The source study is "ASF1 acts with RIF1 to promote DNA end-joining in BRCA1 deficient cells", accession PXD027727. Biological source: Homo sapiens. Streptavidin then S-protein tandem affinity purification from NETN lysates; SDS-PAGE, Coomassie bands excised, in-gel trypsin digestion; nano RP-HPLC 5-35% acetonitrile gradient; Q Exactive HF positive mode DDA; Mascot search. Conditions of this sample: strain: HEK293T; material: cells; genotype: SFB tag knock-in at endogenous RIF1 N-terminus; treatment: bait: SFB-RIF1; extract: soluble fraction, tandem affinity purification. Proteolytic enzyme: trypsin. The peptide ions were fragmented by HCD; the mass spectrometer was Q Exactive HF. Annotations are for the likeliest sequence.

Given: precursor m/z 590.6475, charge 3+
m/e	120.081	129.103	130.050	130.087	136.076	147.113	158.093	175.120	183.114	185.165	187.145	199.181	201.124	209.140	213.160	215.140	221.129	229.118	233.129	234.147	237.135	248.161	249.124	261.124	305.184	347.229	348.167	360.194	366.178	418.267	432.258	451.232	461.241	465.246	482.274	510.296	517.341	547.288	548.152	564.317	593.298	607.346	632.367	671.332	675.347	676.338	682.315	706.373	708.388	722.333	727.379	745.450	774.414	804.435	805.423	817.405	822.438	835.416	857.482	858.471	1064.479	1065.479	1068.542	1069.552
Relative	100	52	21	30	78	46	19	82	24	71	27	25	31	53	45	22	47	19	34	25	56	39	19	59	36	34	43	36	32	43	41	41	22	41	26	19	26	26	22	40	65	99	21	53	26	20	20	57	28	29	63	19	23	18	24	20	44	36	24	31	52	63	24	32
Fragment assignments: y1 +K = 147.113, y2 +T = 248.161, y3 +V = 347.229, y4 +Y = 510.296, y5 +P = 607.346, y6 +T = 708.388, y7 +N = 822.438, b7 = 722.333, b8 +L = 835.416, y1-H2O = 129.103, y1-NH3 = 130.087, b8-H2O = 817.405, internal-PYV = 360.194, internal-TPYV = 461.241, imm. Y = 136.076
Putative peptide: Q(+0.98)GPLHGMLINTPYVTK (confidence 90%)
Elemental formula: C80H128N20O23S
Calculated monoisotopic mass: 1768.9182 Da
Precursor error: +1.4 ppm
Explained intensity: 25%
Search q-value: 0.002
Protein: Acetyl-CoA carboxylase 1 (ACACA, Q13085)
Residues: 1565-1580
Protein's organism: Homo sapiens
Order not fixed by the main ion series: Q1-M7